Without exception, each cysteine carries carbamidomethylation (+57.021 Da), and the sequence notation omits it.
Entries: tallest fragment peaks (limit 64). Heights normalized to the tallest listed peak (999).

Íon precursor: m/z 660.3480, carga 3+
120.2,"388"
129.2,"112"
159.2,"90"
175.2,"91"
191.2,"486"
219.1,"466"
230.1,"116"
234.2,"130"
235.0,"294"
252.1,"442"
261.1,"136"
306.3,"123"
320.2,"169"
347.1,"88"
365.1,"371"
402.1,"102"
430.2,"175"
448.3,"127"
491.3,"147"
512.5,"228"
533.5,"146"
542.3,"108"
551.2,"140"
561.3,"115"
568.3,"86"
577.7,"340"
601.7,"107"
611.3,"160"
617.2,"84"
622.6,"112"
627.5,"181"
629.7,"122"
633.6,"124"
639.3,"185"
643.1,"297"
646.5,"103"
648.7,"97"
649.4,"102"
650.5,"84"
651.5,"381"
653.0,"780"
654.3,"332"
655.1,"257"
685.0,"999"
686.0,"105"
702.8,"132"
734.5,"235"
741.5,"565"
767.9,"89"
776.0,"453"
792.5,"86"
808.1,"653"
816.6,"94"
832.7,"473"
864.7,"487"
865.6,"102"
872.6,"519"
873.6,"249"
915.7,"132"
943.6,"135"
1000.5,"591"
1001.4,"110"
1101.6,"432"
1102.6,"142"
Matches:
1) NHLFVPGPTNIPDRVM(+15.99)R: 0.65
2) NHLFVP(+15.99)GPTNIPDRVMR: 0.25
The fragments leave the site open.
Explained peaks (top candidate):
  685.0 y12++
  808.1 y14++
  864.7 y15++
  252.1 b2
  120.2 imm. F
  365.1 b3
  734.5 y13++
  512.5 b4
  611.3 b5
  234.2 b2-H2O
  306.3 b5++
  622.6 y16+++
  175.2 y1

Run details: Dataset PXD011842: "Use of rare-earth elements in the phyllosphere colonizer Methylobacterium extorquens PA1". The sample was prepared from Methylorubrum extorquens PA1. Sample conditions: strain: PA1; material: bacterial cells. Digestion: trypsin. Fragmentation was carried out by HCD, with Orbitrap Fusion as the instrument. The fragment scans are low resolution (about ±0.5 m/z).